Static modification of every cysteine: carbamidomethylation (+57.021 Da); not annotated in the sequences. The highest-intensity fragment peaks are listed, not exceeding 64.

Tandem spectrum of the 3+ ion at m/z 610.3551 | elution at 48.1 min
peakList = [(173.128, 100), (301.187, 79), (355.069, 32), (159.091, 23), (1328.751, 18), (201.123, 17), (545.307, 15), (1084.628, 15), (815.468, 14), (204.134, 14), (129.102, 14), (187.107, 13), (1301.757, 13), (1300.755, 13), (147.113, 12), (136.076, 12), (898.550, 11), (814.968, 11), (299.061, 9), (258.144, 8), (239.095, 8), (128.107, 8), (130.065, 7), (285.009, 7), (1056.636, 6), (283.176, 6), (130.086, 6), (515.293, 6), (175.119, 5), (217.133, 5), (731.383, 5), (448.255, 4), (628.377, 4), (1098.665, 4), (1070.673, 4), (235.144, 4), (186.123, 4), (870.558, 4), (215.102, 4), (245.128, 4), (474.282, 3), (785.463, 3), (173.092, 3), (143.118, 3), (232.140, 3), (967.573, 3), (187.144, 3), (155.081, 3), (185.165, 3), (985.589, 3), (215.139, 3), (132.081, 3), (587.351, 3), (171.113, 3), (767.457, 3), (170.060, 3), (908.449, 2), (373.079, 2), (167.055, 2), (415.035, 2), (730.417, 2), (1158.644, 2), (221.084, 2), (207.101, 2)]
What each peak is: 147.113 y1, 204.134 y2, 301.187 y3, 448.255 y4, 545.307 y5, 731.383 y6, 814.968 y14^2+, 201.123 b2, 258.144 b3, 985.589 b9, 1098.665 b10, 129.102 y1-H2O, 130.086 y1-NH3, 186.123 y2-H2O, 187.107 y2-NH3, 283.176 y3-H2O, 967.573 b9-H2O, 173.128 a2, 1070.673 a10, 143.118 int. IG-CO, 155.081 int. PG, 171.113 int. IG, 187.144 int. IT-CO, 215.139 int. IT, 217.133 int. PF-CO, 245.128 int. PF, 474.282 int. GLFR, 159.091 imm(W), 815.468 y14^2+ iso1
Top candidate: SIGLFRPITIWPFPGK (confidence 99%)
Mods: none; Molecular formula: C91H137N21O19; Theoretical neutral mass: 1828.0400 Da; Precursor error: +1.9 ppm; Matched intensity: 63%; Cleavages seen: 9 of 15; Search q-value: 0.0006; Species: Coprothermobacter proteolyticus; Order not fixed by the main ion series: S1-I2, L4-T9

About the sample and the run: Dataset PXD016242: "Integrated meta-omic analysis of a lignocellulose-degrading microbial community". The sample: organism: SEM1b microbial consortium (Ruminiclostridium thermocellum, Coprothermobacter proteolyticus, Methanothermobacter thermautotrophicus and others); material: cells from culture; medium: spruce cellulose medium; time: 13 h. Proteolysis: trypsin. Precursors were fragmented using HCD; instrument: Q Exactive.